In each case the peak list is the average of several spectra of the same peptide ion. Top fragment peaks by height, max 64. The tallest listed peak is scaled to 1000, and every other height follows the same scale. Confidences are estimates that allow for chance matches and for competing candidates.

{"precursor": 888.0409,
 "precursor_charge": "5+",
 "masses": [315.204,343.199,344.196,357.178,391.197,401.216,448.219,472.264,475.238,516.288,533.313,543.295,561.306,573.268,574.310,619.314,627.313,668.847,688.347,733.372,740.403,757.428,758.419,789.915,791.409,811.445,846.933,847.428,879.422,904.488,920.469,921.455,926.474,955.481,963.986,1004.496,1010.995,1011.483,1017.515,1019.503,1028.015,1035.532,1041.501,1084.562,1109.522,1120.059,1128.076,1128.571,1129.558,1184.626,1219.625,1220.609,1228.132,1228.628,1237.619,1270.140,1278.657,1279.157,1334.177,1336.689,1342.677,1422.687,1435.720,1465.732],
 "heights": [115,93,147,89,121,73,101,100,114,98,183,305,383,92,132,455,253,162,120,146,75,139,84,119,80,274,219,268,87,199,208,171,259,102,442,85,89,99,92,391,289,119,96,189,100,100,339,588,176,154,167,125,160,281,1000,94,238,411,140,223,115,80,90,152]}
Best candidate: AFATGLPVFMVN(+0.98)TN(+0.98)TWQTSLSLQSFNLEVPVDDHERIEK
Chance of being right: 99%
Modifications: deamidation on N12 and deamidation on N14 | Source protein: Phosphate acetyltransferase (pta, P0A9M8) | Residues: 322-360 | Species: Escherichia coli | Order not fixed by the main ion series: A1-T4, P7-V8, V11-T15, P30-V31, H34-K39
Labelled peaks: 343.20 int. ATGL, 344.20 int. PVF, 357.18 int. NLE, 391.20 b4, 448.22 b5, 475.24 int. PVFM, 533.31 a6, 543.30 b6-H2O, 561.31 b6, 574.31 int. PVFMV, 619.31 y10 2+, 668.85 y11 2+, 733.37 y12 2+, 757.43 b8, 758.42 b8 isotope, 789.92 y13 2+, 811.45 y6, 846.93 y14 2+, 847.43 y14 2+ isotope, 904.49 b9, 920.47 y15 2+, 926.47 y7, 955.48 y16-NH3 2+, 963.99 y16 2+, 1017.52 b10-H2O, 1019.50 y17-NH3 2+, 1028.02 y17 2+, 1035.53 b10, 1041.50 y8, 1084.56 y18 2+, 1128.08 y19 2+, 1128.57 y19 2+ isotope, 1184.63 y20 2+, 1219.63 y10-H2O, 1220.61 y10-NH3, 1228.13 y21 2+, 1228.63 y21 2+ isotope, 1237.62 y10, 1270.14 y22-NH3 2+, 1278.66 y22 2+, 1279.16 y22 2+ isotope, 1334.18 y23-NH3 2+, 1336.69 y11, 1342.68 y23 2+, 1435.72 y24 2+

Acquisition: The sample was obtained from Escherichia coli. Acquired with HCD fragmentation.